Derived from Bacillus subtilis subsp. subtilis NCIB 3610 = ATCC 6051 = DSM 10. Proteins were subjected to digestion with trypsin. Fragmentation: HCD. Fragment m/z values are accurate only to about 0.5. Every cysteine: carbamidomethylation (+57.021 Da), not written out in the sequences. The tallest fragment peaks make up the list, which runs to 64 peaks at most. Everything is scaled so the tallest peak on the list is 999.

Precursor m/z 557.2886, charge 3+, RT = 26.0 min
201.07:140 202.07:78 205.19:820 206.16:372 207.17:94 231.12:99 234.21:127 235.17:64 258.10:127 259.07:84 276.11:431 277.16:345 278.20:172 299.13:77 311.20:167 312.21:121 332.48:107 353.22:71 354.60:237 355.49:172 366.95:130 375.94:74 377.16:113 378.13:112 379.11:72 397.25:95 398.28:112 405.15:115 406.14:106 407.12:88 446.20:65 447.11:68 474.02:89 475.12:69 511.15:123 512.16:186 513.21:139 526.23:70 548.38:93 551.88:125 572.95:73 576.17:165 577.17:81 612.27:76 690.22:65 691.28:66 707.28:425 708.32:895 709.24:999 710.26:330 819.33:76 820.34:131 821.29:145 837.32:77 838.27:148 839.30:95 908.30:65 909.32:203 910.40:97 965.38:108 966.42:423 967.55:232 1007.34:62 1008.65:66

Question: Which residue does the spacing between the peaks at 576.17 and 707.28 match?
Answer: The distance between the peaks is 131.11, which fits the residue mass of methionine (M), 131.04.

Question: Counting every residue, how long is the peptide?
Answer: Residue count: 15.

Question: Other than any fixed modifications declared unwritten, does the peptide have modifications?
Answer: No reportable modification.

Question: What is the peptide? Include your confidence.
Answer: KQIGVHSVNMPNSMK
Probability correct: 0.98

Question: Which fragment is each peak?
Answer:
| m/z | ion |
|---|---|
| 332.48 | b6^2 |
| 353.22 | b3-NH3 |
| 375.94 | b7^2 |
| 526.23 | b5 |
| 572.95 | y10^2 |
| 576.17 | y5 |
| 577.17 | y5 isotope |
| 690.22 | y6-NH3 |
| 707.28 | y6 |
| 821.29 | y7 |
| 1007.34 | y9 |

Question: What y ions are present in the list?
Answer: y5, y6, y7, y9 and y10.